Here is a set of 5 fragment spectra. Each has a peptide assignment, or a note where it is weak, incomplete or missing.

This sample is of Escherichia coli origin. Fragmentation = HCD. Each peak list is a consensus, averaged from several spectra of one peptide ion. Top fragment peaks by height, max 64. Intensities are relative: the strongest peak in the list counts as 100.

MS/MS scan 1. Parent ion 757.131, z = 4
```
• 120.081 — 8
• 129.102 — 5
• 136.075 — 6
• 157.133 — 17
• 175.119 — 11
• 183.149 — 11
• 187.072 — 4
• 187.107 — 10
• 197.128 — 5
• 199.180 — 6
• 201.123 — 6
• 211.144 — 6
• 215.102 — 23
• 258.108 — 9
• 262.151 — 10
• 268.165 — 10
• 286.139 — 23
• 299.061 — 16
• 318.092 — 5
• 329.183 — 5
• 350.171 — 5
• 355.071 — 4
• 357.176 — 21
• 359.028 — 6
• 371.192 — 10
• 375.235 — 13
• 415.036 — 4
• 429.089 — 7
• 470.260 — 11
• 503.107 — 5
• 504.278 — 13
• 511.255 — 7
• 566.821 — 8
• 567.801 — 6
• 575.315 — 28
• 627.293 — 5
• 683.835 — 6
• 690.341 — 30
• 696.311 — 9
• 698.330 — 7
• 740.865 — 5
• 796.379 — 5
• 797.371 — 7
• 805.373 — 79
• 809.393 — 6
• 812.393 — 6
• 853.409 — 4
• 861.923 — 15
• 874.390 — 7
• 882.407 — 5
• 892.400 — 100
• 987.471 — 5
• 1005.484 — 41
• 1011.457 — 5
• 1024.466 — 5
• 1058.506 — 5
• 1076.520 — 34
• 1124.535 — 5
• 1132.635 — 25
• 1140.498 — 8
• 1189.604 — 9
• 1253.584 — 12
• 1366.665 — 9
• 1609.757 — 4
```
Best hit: VDAAIEESVIAHMN[Deamidated]ELLIALSDDAELSR (prob. 99%)
Modified residues: deamidation on N14
Chemical formula: C129H213N33O48S
Organism: Escherichia coli
Assignments:
```
• 120.081 — 8 unknown
• 129.102 — 5 unknown
• 136.075 — 6 unknown
• 157.133 — 17 unknown
• 175.119 — 11 y1
• 183.149 — 11 unknown
• 187.072 — 4 int. DA
• 187.107 — 10 a2
• 197.128 — 5 unknown
• 199.180 — 6 unknown
• 201.123 — 6 int. LS
• 211.144 — 6 unknown
• 215.102 — 23 b2
• 258.108 — 9 int. DAA
• 262.151 — 10 y2
• 268.165 — 10 unknown
• 286.139 — 23 b3
• 299.061 — 16 unknown
• 318.092 — 5 int. SDD
• 329.183 — 5 a4
• 350.171 — 5 unknown
• 355.071 — 4 unknown
• 357.176 — 21 b4
• 359.028 — 6 unknown
• 371.192 — 10 int. DAAI
• 375.235 — 13 y3
• 415.036 — 4 unknown
• 429.089 — 7 unknown
• 470.260 — 11 b5
• 503.107 — 5 unknown
• 504.278 — 13 y4
• 511.255 — 7 unknown
• 566.821 — 8 unknown
• 567.801 — 6 unknown
• 575.315 — 28 y5
• 627.293 — 5 unknown
• 683.835 — 6 b13++
• 690.341 — 30 y6
• 696.311 — 9 unknown
• 698.330 — 7 unknown
• 740.865 — 5 unknown
• 796.379 — 5 unknown
• 797.371 — 7 b8-H2O
• 805.373 — 79 y7
• 809.393 — 6 unknown
• 812.393 — 6 unknown
• 853.409 — 4 b16-H2O++
• 861.923 — 15 unknown
• 874.390 — 7 y8-H2O
• 882.407 — 5 unknown
• 892.400 — 100 y8
• 987.471 — 5 y9-H2O
• 1005.484 — 41 y9
• 1011.457 — 5 unknown
• 1024.466 — 5 unknown
• 1058.506 — 5 y10-H2O
• 1076.520 — 34 y10
• 1124.535 — 5 unknown
• 1132.635 — 25 unknown
• 1140.498 — 8 unknown
• 1189.604 — 9 y11
• 1253.584 — 12 unknown
• 1366.665 — 9 b13
• 1609.757 — 4 unknown
```

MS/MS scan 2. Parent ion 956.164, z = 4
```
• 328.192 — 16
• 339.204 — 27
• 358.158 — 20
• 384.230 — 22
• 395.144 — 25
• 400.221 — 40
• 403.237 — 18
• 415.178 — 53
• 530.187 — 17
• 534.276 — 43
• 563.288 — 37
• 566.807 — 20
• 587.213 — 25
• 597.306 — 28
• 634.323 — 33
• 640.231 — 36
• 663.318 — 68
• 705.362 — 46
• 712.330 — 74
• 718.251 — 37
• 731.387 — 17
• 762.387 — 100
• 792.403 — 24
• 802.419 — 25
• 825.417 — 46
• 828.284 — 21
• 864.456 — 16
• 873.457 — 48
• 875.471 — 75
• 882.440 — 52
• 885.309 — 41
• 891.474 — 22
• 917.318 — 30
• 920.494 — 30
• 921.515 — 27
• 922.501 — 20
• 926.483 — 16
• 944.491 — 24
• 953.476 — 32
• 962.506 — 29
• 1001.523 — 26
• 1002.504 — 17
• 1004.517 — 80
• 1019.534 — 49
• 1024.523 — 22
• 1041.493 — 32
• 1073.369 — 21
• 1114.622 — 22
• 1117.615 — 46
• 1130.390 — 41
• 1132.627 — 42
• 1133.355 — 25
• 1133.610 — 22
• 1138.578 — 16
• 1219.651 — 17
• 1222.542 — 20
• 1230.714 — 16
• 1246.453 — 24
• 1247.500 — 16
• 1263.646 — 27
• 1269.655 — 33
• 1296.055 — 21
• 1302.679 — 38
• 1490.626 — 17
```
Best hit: VAGLM[Oxidation]ITTEC[Carbamidomethyl]M[Oxidation]VTDLPKN[Deamidated]DAADLGAAGGMGGMGGMGGMM (prob. 45%) / VAGLMITTEC[Carbamidomethyl]M[Oxidation]VTDLPKN[Deamidated]DAADLGAAGGM[Oxidation]GGMGGMGGMM (prob. 10%) / VAGLM[Oxidation]ITTEC[Carbamidomethyl]MVTDLPKN[Deamidated]DAADLGAAGGM[Oxidation]GGMGGMGGMM (prob. 5%)
Assignments for the first candidate:
```
• 328.192 — 16 unknown
• 339.204 — 27 unknown
• 358.158 — 20 unknown
• 384.230 — 22 unknown
• 395.144 — 25 y4
• 400.221 — 40 unknown
• 403.237 — 18 unknown
• 415.178 — 53 unknown
• 530.187 — 17 unknown
• 534.276 — 43 unknown
• 563.288 — 37 unknown
• 566.807 — 20 unknown
• 587.213 — 25 unknown
• 597.306 — 28 unknown
• 634.323 — 33 unknown
• 640.231 — 36 y7
• 663.318 — 68 unknown
• 705.362 — 46 unknown
• 712.330 — 74 unknown
• 718.251 — 37 unknown
• 731.387 — 17 unknown
• 762.387 — 100 unknown
• 792.403 — 24 unknown
• 802.419 — 25 unknown
• 825.417 — 46 unknown
• 828.284 — 21 y9
• 864.456 — 16 unknown
• 873.457 — 48 unknown
• 875.471 — 75 unknown
• 882.440 — 52 unknown
• 885.309 — 41 y10
• 891.474 — 22 unknown
• 917.318 — 30 unknown
• 920.494 — 30 unknown
• 921.515 — 27 unknown
• 922.501 — 20 unknown
• 926.483 — 16 unknown
• 944.491 — 24 unknown
• 953.476 — 32 unknown
• 962.506 — 29 unknown
• 1001.523 — 26 unknown
• 1002.504 — 17 unknown
• 1004.517 — 80 unknown
• 1019.534 — 49 unknown
• 1024.523 — 22 unknown
• 1041.493 — 32 unknown
• 1073.369 — 21 y12
• 1114.622 — 22 unknown
• 1117.615 — 46 unknown
• 1130.390 — 41 y13
• 1132.627 — 42 unknown
• 1133.355 — 25 unknown
• 1133.610 — 22 unknown
• 1138.578 — 16 unknown
• 1219.651 — 17 unknown
• 1222.542 — 20 unknown
• 1230.714 — 16 unknown
• 1246.453 — 24 unknown
• 1247.500 — 16 unknown
• 1263.646 — 27 unknown
• 1269.655 — 33 unknown
• 1296.055 — 21 unknown
• 1302.679 — 38 unknown
• 1490.626 — 17 unknown
```

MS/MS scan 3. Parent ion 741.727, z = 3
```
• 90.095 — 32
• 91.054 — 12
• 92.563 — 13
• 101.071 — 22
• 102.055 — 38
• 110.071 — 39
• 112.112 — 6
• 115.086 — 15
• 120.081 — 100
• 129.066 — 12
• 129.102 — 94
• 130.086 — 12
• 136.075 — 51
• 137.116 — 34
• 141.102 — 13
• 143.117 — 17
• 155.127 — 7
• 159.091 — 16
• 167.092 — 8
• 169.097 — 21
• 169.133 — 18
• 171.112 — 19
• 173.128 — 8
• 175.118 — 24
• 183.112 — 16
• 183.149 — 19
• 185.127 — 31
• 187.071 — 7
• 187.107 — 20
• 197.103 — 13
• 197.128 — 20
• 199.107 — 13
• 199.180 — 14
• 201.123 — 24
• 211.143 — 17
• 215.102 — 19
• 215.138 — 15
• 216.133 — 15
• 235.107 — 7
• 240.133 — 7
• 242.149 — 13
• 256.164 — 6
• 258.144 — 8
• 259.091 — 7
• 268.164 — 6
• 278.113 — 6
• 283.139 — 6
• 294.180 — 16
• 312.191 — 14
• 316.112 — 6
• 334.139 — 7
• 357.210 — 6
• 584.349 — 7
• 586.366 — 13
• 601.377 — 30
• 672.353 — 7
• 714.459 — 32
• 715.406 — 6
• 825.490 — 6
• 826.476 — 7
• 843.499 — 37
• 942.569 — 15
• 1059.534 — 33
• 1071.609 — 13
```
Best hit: VDFSKFGEIEEVELGRIQK (prob. 90%)
Modified residues: none
Chemical formula: C100H159N25O32
Organism: Escherichia coli
Assignments:
```
• 90.095 — 32 unknown
• 91.054 — 12 unknown
• 92.563 — 13 unknown
• 101.071 — 22 imm. Q
• 102.055 — 38 imm. E
• 110.071 — 39 unknown
• 112.112 — 6 unknown
• 115.086 — 15 unknown
• 120.081 — 100 imm. F
• 129.066 — 12 unknown
• 129.102 — 94 y1-H2O
• 130.086 — 12 y1-NH3
• 136.075 — 51 unknown
• 137.116 — 34 unknown
• 141.102 — 13 unknown
• 143.117 — 17 unknown
• 155.127 — 7 unknown
• 159.091 — 16 unknown
• 167.092 — 8 unknown
• 169.097 — 21 unknown
• 169.133 — 18 unknown
• 171.112 — 19 unknown
• 173.128 — 8 unknown
• 175.118 — 24 unknown
• 183.112 — 16 unknown
• 183.149 — 19 unknown
• 185.127 — 31 unknown
• 187.071 — 7 unknown
• 187.107 — 20 a2
• 197.103 — 13 unknown
• 197.128 — 20 unknown
• 199.107 — 13 unknown
• 199.180 — 14 unknown
• 201.123 — 24 unknown
• 211.143 — 17 unknown
• 215.102 — 19 b2
• 215.138 — 15 unknown
• 216.133 — 15 unknown
• 235.107 — 7 unknown
• 240.133 — 7 unknown
• 242.149 — 13 unknown
• 256.164 — 6 unknown
• 258.144 — 8 y2-NH3
• 259.091 — 7 unknown
• 268.164 — 6 unknown
• 278.113 — 6 unknown
• 283.139 — 6 unknown
• 294.180 — 16 unknown
• 312.191 — 14 unknown
• 316.112 — 6 unknown
• 334.139 — 7 int. FGE
• 357.210 — 6 unknown
• 584.349 — 7 y5-NH3
• 586.366 — 13 unknown
• 601.377 — 30 y5
• 672.353 — 7 unknown
• 714.459 — 32 y6
• 715.406 — 6 unknown
• 825.490 — 6 y7-H2O
• 826.476 — 7 y7-NH3
• 843.499 — 37 y7
• 942.569 — 15 y8
• 1059.534 — 33 unknown
• 1071.609 — 13 y9
```

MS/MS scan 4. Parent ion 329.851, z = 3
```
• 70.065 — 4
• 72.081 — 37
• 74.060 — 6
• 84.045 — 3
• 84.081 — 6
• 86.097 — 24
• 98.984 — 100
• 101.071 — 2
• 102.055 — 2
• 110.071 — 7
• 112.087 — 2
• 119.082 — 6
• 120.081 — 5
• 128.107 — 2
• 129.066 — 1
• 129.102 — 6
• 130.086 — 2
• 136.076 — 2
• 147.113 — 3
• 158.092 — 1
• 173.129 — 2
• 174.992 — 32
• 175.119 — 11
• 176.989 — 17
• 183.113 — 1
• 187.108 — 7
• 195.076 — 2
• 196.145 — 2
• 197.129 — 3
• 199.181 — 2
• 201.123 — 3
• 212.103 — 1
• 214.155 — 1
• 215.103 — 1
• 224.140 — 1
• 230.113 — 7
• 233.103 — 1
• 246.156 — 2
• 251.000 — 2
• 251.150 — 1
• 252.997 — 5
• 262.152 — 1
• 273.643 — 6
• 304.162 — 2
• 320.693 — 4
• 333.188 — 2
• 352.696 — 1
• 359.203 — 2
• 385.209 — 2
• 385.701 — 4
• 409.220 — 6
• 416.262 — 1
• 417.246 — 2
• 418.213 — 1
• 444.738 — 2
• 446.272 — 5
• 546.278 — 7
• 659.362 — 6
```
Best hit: VTQLHYAR (prob. 99%)
Modified residues: none
Chemical formula: C44H70N14O12
Organism: Escherichia coli
Assignments:
```
• 70.065 — 4 unknown
• 72.081 — 37 imm. V
• 74.060 — 6 imm. T
• 84.045 — 3 imm. Q-NH3
• 84.081 — 6 unknown
• 86.097 — 24 imm. L/I
• 98.984 — 100 unknown
• 101.071 — 2 imm. Q
• 102.055 — 2 unknown
• 110.071 — 7 imm. H
• 112.087 — 2 imm. R-NH3
• 119.082 — 6 unknown
• 120.081 — 5 unknown
• 128.107 — 2 unknown
• 129.066 — 1 unknown
• 129.102 — 6 unknown
• 130.086 — 2 unknown
• 136.076 — 2 imm. Y
• 147.113 — 3 unknown
• 158.092 — 1 y1-NH3
• 173.129 — 2 a2
• 174.992 — 32 unknown
• 175.119 — 11 y1
• 176.989 — 17 unknown
• 183.113 — 1 b2-H2O
• 187.108 — 7 unknown
• 195.076 — 2 unknown
• 196.145 — 2 unknown
• 197.129 — 3 unknown
• 199.181 — 2 unknown
• 201.123 — 3 b2
• 212.103 — 1 unknown
• 214.155 — 1 unknown
• 215.103 — 1 unknown
• 224.140 — 1 unknown
• 230.113 — 7 unknown
• 233.103 — 1 unknown
• 246.156 — 2 y2
• 251.000 — 2 unknown
• 251.150 — 1 unknown
• 252.997 — 5 unknown
• 262.152 — 1 unknown
• 273.643 — 6 y4++
• 304.162 — 2 unknown
• 320.693 — 4 unknown
• 333.188 — 2 unknown
• 352.696 — 1 unknown
• 359.203 — 2 unknown
• 385.209 — 2 unknown
• 385.701 — 4 y6-NH3++
• 409.220 — 6 y3
• 416.262 — 1 unknown
• 417.246 — 2 unknown
• 418.213 — 1 unknown
• 444.738 — 2 y7++
• 446.272 — 5 unknown
• 546.278 — 7 y4
• 659.362 — 6 y5
```

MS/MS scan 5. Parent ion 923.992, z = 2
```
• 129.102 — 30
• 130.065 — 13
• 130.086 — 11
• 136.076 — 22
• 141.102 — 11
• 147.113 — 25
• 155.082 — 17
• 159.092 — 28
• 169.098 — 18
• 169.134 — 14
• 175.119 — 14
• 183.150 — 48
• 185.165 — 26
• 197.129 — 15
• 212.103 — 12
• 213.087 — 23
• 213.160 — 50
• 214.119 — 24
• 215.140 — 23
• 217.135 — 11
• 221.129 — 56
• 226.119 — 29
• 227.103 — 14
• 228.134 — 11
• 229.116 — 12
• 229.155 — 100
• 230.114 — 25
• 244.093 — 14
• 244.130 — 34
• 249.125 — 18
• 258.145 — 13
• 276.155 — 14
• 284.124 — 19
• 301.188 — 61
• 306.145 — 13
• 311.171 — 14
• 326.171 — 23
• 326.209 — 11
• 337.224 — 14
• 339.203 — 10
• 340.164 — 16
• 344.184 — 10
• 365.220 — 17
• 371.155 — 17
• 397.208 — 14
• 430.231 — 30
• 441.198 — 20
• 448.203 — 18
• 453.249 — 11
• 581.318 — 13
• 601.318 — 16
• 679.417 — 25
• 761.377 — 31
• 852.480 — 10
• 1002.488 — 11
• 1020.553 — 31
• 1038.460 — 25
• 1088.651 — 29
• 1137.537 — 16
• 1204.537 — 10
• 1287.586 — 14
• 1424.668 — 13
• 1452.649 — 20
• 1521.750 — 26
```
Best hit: VLIPGTDMPAQYFLPGK (prob. 90%)
Modified residues: none
Chemical formula: C87H135N19O23S
Organism: Escherichia coli
Assignments:
```
• 129.102 — 30 y1-H2O
• 130.065 — 13 unknown
• 130.086 — 11 y1-NH3
• 136.076 — 22 imm. Y
• 141.102 — 11 unknown
• 147.113 — 25 y1
• 155.082 — 17 unknown
• 159.092 — 28 unknown
• 169.098 — 18 unknown
• 169.134 — 14 unknown
• 175.119 — 14 unknown
• 183.150 — 48 unknown
• 185.165 — 26 a2
• 197.129 — 15 unknown
• 212.103 — 12 unknown
• 213.087 — 23 unknown
• 213.160 — 50 b2
• 214.119 — 24 unknown
• 215.140 — 23 unknown
• 217.135 — 11 unknown
• 221.129 — 56 unknown
• 226.119 — 29 unknown
• 227.103 — 14 unknown
• 228.134 — 11 unknown
• 229.116 — 12 unknown
• 229.155 — 100 unknown
• 230.114 — 25 unknown
• 244.093 — 14 unknown
• 244.130 — 34 unknown
• 249.125 — 18 unknown
• 258.145 — 13 unknown
• 276.155 — 14 unknown
• 284.124 — 19 unknown
• 301.188 — 61 y3
• 306.145 — 13 unknown
• 311.171 — 14 unknown
• 326.171 — 23 unknown
• 326.209 — 11 unknown
• 337.224 — 14 unknown
• 339.203 — 10 unknown
• 340.164 — 16 unknown
• 344.184 — 10 unknown
• 365.220 — 17 unknown
• 371.155 — 17 int. PGTD
• 397.208 — 14 unknown
• 430.231 — 30 unknown
• 441.198 — 20 unknown
• 448.203 — 18 unknown
• 453.249 — 11 unknown
• 581.318 — 13 unknown
• 601.318 — 16 unknown
• 679.417 — 25 unknown
• 761.377 — 31 y14++
• 852.480 — 10 unknown
• 1002.488 — 11 unknown
• 1020.553 — 31 y9
• 1038.460 — 25 unknown
• 1088.651 — 29 unknown
• 1137.537 — 16 unknown
• 1204.537 — 10 unknown
• 1287.586 — 14 unknown
• 1424.668 — 13 unknown
• 1452.649 — 20 unknown
• 1521.750 — 26 y14
```